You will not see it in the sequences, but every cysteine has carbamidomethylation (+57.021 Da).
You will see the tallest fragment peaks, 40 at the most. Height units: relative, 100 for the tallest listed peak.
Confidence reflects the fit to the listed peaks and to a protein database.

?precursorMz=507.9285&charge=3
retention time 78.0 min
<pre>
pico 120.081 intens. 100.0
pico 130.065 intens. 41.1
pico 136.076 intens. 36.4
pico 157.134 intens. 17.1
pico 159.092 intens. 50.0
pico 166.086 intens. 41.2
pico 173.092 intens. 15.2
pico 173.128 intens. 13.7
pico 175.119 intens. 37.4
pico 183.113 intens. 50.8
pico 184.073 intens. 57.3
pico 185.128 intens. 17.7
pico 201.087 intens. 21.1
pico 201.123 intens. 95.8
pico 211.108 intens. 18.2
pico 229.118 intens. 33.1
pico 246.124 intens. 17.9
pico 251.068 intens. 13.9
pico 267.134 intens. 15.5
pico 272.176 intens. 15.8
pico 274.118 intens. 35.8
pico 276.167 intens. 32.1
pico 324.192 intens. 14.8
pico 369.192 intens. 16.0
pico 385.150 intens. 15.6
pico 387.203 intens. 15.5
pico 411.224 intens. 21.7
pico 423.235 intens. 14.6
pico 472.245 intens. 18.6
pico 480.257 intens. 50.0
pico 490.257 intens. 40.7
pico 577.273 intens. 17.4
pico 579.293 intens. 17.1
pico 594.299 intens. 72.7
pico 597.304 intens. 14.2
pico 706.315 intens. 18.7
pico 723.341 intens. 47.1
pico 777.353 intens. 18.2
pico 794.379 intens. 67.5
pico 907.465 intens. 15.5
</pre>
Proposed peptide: EVLSWLAENGFTR
Probability: 0.99
Chemical formula: C69H104N18O21
Precursor error: +0.9 ppm
Cleavages seen: 9 of 12
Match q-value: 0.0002
From protein: Lipocalin/cytosolic fatty-acid binding domain-containing protein (PLOB_00007403, A0ABN8QNV6)
Location: 122-134
Organism: Porites lobata
Observed mass: 1520.764 Da
Fragment assignments:
120.081 → Imm-F
157.134 → LA-CO internal
159.092 → Imm-W
173.092 → AE-CO internal
175.119 → y1
185.128 → LA internal
201.087 → AE internal
201.123 → a2
211.108 → b2-H2O
229.118 → b2
246.124 → SW-CO internal
274.118 → SW internal
276.167 → y2
324.192 → b3-H2O
369.192 → LSW-H2O internal
387.203 → LSW internal
411.224 → b4-H2O
423.235 → y3
480.257 → y4
577.273 → y5-NH3
594.299 → y5
597.304 → b5-H2O
706.315 → y6-NH3
723.341 → y6
777.353 → y7-NH3
794.379 → y7
907.465 → y8

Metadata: The sample derives from Porites lobata. The digest was prepared with trypsin. Instrument and fragmentation method: Q Exactive, HCD.